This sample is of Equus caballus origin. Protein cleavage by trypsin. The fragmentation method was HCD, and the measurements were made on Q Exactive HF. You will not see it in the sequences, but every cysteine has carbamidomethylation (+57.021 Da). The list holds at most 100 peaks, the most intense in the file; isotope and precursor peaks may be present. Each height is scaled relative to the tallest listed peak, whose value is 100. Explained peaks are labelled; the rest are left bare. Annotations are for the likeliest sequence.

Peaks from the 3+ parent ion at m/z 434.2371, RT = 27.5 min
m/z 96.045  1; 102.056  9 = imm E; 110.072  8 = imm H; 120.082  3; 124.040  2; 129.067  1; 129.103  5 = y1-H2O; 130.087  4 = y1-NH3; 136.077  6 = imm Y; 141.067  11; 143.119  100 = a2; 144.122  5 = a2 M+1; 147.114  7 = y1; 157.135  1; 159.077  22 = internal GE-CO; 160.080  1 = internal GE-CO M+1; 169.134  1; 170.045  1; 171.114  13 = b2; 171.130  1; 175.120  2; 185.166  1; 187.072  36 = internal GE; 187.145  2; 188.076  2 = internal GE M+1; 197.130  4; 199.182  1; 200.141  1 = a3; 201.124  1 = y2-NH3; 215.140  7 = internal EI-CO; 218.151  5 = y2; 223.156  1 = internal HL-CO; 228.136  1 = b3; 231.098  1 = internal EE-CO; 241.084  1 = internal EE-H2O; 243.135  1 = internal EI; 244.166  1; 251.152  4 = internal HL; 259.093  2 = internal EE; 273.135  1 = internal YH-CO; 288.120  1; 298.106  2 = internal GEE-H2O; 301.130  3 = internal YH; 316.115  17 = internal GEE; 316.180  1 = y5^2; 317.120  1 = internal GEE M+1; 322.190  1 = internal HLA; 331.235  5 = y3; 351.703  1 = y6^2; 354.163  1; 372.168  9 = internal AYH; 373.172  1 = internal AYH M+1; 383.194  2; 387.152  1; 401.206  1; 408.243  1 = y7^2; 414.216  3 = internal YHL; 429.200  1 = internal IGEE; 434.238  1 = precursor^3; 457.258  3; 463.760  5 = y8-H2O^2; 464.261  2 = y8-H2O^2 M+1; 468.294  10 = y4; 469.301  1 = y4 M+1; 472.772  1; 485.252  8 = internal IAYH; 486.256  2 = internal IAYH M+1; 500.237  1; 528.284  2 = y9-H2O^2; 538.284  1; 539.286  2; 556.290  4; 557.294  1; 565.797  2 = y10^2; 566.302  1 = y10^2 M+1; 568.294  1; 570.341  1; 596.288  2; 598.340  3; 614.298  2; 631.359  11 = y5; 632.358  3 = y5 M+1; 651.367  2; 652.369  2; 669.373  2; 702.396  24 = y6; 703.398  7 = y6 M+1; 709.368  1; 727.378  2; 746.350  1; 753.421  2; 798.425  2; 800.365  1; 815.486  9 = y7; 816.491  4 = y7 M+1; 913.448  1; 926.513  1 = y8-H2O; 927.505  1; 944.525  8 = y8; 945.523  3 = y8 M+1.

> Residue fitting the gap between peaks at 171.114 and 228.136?
Peak-to-peak difference 57.022; matches glycine (G), residue mass 57.021.

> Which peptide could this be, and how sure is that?
GIGEEIAYHLAK
Posterior probability: 99%

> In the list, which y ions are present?
y1, y2, y3, y4, y5, y6, y7, y8 and y10.

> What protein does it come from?
11-beta-hydroxysteroid dehydrogenase 1 (HSD11B1, F7BL00), residues 103 to 114.